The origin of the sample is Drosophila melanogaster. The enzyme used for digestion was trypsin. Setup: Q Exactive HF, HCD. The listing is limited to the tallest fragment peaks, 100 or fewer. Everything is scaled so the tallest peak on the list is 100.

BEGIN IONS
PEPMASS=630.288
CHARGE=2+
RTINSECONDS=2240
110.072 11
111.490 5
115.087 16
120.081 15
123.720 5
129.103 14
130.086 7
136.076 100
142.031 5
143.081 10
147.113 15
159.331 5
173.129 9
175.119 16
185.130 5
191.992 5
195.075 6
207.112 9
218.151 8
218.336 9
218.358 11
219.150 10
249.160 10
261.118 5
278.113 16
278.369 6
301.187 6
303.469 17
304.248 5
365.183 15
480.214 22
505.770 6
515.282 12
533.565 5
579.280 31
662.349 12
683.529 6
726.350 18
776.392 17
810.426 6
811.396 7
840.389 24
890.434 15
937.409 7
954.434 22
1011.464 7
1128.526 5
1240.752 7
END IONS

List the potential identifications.
AAYNNFVDM[Oxidation]AK
Probability: 0.99

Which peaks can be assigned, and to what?
147.113 (y1+ +K) | 218.151 (y2+ +A) | 365.183 (y3+ +M[Oxidation]) | 480.214 (y4+ +D) | 579.280 (y5+ +V) | 726.350 (y6+ +F) | 840.389 (y7+ +N) | 954.434 (y8+ +N) | 143.081 (b2+ +AA) | 129.103 (y1-H2O+) | 130.086 (y1-NH3+) | 301.187 (y3-CH4SO+) | 515.282 (y5-CH4SO+) | 662.349 (y6-CH4SO+) | 776.392 (y7-CH4SO+) | 890.434 (y8-CH4SO+) | 937.409 (y8-NH3+) | 115.087 (a2+) | 278.113 (int YN) | 120.081 (imm. F) | 136.076 (imm. Y)

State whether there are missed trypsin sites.
Zero.